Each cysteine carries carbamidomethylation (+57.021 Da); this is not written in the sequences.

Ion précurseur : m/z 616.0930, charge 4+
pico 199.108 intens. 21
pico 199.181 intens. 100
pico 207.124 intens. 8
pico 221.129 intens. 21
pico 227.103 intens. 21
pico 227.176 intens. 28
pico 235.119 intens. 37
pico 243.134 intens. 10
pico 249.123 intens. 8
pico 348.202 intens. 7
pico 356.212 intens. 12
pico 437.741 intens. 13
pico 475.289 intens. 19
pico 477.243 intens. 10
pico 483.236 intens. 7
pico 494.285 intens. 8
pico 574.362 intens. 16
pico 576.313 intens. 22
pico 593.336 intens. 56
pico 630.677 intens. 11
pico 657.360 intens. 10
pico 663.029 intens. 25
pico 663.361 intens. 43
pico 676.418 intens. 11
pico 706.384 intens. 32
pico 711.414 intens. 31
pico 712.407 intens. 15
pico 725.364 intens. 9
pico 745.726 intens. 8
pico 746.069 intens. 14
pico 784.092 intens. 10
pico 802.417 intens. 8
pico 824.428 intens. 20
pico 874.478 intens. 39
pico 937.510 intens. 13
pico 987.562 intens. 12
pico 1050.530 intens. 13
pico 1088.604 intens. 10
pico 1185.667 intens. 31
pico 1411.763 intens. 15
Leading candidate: LLTFPHLEVPEPTIYHVSQIK - confident, 99%
Elemental formula: C117H181N27O31; Precursor error: +0.5 ppm; Intensity explained: 85%; Bonds covered: 11 of 20; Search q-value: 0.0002; From protein: Vitellogenin domain-containing protein (RvY_01091-1, A0A1D1UL60); Protein's organism: Ramazzottius varieornatus; Neutral mass: 2460.343 Da
Labelled peaks:
| m/z | ion |
|---|---|
| 574.362 | y5 |
| 711.414 | y6 |
| 356.212 | y6^2+ |
| 874.478 | y7 |
| 437.741 | y7^2+ |
| 987.562 | y8 |
| 494.285 | y8^2+ |
| 1088.604 | y9 |
| 1185.667 | y10 |
| 593.336 | y10^2+ |
| 1411.763 | y12 |
| 706.384 | y12^2+ |
| 630.677 | y16^3+ |
| 745.726 | y19^3+ |
| 227.176 | b2 |
| 475.289 | b4 |
| 663.029 | b17^3+ |
| 199.181 | a2 |
| 199.108 | int(PT) |
| 207.124 | int(PH-28) |
| 221.129 | int(TF-28) |
| 227.103 | int(PE) |
| 235.119 | int(PH) |
| 243.134 | int(LE) |
| 249.123 | int(TF) |
| 348.202 | int(PHL) |
| 477.243 | int(PHLE) |
| 483.236 | int(TFPH) |
| 576.313 | int(PHLEV) |
| 663.361 | b17^3+ isotope |

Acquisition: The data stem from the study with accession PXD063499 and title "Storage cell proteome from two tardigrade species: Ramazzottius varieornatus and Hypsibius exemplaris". Species listed for the study: Ramazzottius varieornatus and Hypsibius exemplaris. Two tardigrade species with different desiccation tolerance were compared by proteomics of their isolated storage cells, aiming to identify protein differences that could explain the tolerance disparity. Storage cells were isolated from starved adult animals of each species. Recorded for this sample: material: storage cells; treatment: starved 48 h. Proteins were subjected to digestion with trypsin. For these measurements the instrument was Orbitrap Exploris 480 and fragmentation was done by HCD.